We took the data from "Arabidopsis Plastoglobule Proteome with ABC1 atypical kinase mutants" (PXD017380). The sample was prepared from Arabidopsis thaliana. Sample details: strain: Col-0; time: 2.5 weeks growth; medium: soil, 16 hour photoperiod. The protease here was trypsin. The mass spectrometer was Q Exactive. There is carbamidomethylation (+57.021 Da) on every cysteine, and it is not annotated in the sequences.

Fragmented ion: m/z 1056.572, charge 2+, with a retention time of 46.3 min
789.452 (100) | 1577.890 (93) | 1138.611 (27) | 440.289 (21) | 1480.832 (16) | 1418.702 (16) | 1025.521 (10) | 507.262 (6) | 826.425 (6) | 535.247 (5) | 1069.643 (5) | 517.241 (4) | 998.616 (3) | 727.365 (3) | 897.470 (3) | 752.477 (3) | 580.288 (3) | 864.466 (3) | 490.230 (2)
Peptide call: ASGVGYPPWQAFVAQLPPVK - fairly high
Modified residues: none | Share of listed intensity explained: 79% | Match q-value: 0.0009 | Precursor neutral mass: 2111.129 Da | Order not fixed by the main ion series: A1-Y6, P8-Q10, F12-V13, A14-L16, P17-K20
Fragment matches:
440.289 → y4
507.262 → a6
517.241 → b6-H2O
535.247 → b6
580.288 → int. PPWQA
752.477 → y7
789.452 → y14²⁺
998.616 → y9
1069.643 → y10
1480.832 → y13
1577.890 → y14